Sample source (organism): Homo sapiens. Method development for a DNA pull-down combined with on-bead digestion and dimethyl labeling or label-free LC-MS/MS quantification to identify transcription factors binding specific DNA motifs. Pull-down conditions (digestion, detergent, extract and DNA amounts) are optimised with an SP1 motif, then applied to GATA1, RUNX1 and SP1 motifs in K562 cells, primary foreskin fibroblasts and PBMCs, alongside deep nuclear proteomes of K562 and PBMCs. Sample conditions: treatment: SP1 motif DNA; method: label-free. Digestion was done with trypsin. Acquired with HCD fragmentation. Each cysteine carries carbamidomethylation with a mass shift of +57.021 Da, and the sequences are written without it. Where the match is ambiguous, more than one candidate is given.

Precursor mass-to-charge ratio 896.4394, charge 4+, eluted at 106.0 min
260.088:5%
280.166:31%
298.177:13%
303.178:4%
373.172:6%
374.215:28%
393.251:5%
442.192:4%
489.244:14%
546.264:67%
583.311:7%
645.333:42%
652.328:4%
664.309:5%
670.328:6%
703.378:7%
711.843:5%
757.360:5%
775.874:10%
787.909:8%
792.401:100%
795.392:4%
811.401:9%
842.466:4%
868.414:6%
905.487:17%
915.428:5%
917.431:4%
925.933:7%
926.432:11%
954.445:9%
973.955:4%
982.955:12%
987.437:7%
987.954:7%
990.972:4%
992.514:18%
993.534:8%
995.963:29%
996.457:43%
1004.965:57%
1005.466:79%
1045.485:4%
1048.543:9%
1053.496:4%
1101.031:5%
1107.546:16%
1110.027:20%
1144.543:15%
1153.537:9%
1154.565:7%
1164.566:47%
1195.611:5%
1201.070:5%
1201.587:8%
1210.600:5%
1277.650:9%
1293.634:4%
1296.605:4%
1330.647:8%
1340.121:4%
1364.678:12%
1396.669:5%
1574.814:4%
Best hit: KPVTGMWDHLQEQANDGTPISIGDSIFVGDAAGR (0.99)
Monoisotopic mass: 3581.7209 Da; Precursor mass error: +2.1 ppm; Bonds covered: 22 of 33; Source protein: Bifunctional polynucleotide phosphatase/kinase (PNKP, Q96T60)
Peaks accounted for: 260.09 [int(GDS)], 280.17 [int(PVT-H2O)], 298.18 [int(PVT)], 303.18 [y3], 373.17 [int(SIGD)], 374.22 [y4], 489.24 [y5], 546.26 [y6], 583.31 [int(PISIGD)], 645.33 [y7], 711.84 [b12++], 775.87 [b13++], 787.91 [y16++], 792.40 [y8], 811.40 [b14++], 868.41 [b15++], 905.49 [y9], 915.43 [b8], 917.43 [b16-NH3++], 925.93 [b16++], 926.43 [b16++ iso1], 954.45 [b17++], 992.51 [y10], 995.96 [b18-H2O++], 996.46 [b18-NH3++], 1004.97 [b18++], 1005.47 [b18++ iso1], 1053.50 [b19++], 1101.03 [b20-H2O++], 1107.55 [y11], 1110.03 [b20++], 1144.54 [b21-H2O++], 1153.54 [b21++], 1164.57 [y12], 1201.07 [b22-H2O++], 1201.59 [b22-NH3++], 1277.65 [y13], 1293.63 [b11], 1330.65 [b25-H2O++], 1364.68 [y14], 1574.81 [y16]